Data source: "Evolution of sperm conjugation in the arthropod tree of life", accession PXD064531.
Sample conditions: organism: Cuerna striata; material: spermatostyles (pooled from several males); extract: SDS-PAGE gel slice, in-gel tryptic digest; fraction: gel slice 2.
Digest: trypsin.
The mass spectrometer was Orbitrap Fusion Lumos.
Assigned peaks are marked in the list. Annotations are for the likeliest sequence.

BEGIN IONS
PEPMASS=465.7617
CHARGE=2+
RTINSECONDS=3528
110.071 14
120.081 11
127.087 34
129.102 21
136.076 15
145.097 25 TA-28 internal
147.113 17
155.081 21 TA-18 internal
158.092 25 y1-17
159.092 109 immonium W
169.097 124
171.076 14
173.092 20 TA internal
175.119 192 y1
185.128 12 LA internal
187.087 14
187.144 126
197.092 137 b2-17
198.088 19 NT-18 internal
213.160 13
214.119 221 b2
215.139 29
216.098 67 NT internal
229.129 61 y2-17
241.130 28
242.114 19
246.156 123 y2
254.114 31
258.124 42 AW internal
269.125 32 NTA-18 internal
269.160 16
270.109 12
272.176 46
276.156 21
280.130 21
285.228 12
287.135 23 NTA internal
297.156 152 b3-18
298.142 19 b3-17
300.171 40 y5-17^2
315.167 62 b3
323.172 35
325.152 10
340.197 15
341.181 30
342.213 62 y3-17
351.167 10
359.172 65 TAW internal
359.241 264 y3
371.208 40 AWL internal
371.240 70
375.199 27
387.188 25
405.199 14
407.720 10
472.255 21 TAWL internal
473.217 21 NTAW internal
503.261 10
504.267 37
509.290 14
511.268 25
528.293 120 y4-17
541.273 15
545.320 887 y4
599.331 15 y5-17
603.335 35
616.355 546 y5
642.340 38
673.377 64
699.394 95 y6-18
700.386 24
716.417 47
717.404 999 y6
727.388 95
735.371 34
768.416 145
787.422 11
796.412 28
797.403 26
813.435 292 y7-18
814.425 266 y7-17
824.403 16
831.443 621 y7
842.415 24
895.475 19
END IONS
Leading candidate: VNTAWLAR
Reliability: secure, 99%
Mods: none
Monoisotopic mass: 929.5083 Da
Precursor error: +0.6 ppm
Protein match: Aminopeptidase (g.39303, A0A1B6FHQ9)
Residues: 944-951
Measured neutral mass: 929.509 Da
Stretches of unproven order: none